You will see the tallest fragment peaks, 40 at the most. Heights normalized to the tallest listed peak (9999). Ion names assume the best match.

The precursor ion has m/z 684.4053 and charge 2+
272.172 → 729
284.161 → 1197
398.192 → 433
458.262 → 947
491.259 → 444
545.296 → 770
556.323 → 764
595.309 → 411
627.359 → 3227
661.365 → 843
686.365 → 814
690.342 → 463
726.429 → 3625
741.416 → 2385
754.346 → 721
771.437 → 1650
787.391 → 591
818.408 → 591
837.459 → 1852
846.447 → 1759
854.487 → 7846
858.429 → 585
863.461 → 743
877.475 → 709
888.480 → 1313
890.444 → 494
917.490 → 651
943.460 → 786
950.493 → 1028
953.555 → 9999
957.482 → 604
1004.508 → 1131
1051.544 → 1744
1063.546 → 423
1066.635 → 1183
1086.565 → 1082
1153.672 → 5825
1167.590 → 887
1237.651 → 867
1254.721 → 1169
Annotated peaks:
m/z 272.172: y2
m/z 556.323: y5
m/z 627.359: y6
m/z 726.429: y7
m/z 854.487: y8
m/z 953.555: y9
m/z 1066.635: y10
m/z 1153.672: y11
m/z 1254.721: y12
m/z 837.459: y8-NH3
m/z 284.161: b3-H2O
Best candidate: ITSIVQVANGIPR (99%)
Formula: C60H106N18O18
Calculated mass: 1366.7932 Da
Precursor mass error: +2.0 ppm
Share of listed intensity explained: 59%
Protein: Tsp1 domain TSP12 (Precursor),related protein (BN1205_109500, V5BDH0)
Species: Toxoplasma gondii
Order not fixed by the main ion series: N9-I11, P12-R13

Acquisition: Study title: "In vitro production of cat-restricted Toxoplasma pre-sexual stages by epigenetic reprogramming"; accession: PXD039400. The study's record names Homo sapiens and Toxoplasma gondii RH. Sample details: strain: RH AP2XII-1 mAID / AP2XI-2 mAID; material: infected human foreskin fibroblast cells; genotype: AP2XII-1 and AP2XI-2 conditional double knockdown (auxin-inducible degron); treatment: indole-3-acetic acid (AP2 depletion); time: 48 h; medium: DMEM with 10% fetal bovine serum. Protease for the digest: trypsin. Mass spectrometer: Q Exactive HF.